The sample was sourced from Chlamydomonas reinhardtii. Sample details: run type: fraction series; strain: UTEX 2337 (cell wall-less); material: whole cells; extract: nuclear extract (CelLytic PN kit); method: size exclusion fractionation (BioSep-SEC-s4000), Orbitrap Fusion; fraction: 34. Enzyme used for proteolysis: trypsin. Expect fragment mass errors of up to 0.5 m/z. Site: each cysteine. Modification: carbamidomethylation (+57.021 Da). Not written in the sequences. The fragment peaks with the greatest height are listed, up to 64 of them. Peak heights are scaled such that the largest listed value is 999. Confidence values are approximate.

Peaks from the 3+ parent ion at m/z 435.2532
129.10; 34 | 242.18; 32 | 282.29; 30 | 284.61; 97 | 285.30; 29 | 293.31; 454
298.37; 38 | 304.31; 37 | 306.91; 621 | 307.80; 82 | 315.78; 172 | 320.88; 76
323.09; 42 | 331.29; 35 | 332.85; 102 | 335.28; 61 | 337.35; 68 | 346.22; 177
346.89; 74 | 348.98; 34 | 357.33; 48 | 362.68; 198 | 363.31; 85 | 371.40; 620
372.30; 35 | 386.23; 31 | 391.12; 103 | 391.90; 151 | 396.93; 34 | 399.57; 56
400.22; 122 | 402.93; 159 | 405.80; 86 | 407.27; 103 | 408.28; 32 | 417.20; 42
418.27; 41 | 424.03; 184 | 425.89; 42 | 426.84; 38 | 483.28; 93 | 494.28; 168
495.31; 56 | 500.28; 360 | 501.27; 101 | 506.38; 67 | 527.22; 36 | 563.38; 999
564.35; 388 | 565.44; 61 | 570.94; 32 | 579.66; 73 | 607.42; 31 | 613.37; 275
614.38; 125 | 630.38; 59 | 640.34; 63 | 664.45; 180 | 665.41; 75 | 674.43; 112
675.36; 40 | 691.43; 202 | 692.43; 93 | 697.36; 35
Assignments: 407.27: y3, 506.38: y4, 563.38: y5, 282.29: y5++, 691.43: y6, 346.22: y6++, 402.93: y7++, 386.23: b3, 500.28: b4, 613.37: b5, 306.91: b5++, 371.40: b6++, 400.22: b7++, 129.10: y1-H2O, 674.43: y6-NH3, 483.28: b4-NH3, 362.68: b6-NH3++ or b6-H2O++, 408.28: y3 isotope, 501.27: b4 isotope, 564.35: y5 isotope, 614.38: b5 isotope, 675.36: y6-NH3 isotope, 692.43: y6 isotope
Interpretation: KWANIQGVFLK
How sure: 0.99
PTMs: none
Formula: C63H98N16O14
Calculated monoisotopic mass: 1302.7448 Da
Error: -5.4 ppm
Bond coverage: 6 of 10
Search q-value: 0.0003
Protein: Ribosomal protein L1 (CHLRE_07g314100v5, A8I645)
Residues: 242-252
Species: Chlamydomonas reinhardtii
Order not fixed by the main ion series: K1-A3, F9-K11